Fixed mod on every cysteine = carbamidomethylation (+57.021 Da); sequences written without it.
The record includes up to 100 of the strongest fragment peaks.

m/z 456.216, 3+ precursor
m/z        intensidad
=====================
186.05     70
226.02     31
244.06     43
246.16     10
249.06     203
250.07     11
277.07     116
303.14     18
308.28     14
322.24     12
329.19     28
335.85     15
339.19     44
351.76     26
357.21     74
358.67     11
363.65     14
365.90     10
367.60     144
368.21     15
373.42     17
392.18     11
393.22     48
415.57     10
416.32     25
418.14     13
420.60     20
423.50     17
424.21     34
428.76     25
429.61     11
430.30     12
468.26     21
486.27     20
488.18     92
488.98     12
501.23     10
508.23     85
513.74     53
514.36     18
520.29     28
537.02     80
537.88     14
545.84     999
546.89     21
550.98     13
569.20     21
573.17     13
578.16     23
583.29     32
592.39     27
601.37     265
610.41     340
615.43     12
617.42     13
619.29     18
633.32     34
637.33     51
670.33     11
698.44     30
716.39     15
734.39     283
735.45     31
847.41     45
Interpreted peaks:
m/z 545.84: y(9)^2+
m/z 610.41: y(10)^2+
m/z 734.39: y(6)
m/z 601.37: y(10)-18^2+
m/z 249.06: a(2)
m/z 367.60: y(6)^2+
m/z 277.07: b(2)
m/z 488.18: y(8)^2+ or b(8)^2+
m/z 508.23: y(4)
m/z 537.02: y(9)-18^2+
m/z 637.33: y(5)
m/z 393.22: y(3)
m/z 847.41: y(7)
m/z 633.32: b(5)
m/z 424.21: y(7)^2+
m/z 735.45: y(6) isotope
m/z 520.29: b(4)
Top hit: FEDKLPEDM(ox)AR
Estimated probability: 99%
Mods: oxidation on M9
Intensity explained: 74%
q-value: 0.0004

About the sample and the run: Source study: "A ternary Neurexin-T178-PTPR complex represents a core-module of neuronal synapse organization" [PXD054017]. The study's record names Mus musculus and Rattus norvegicus. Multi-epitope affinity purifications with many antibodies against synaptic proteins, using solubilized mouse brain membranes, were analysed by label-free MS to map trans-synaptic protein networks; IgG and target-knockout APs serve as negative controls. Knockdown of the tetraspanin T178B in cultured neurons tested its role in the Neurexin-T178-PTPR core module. Protease for the digest: trypsin. For these spectra the fragmentation method was CID. Fragments were measured at unit resolution, so match them within 0.5 m/z.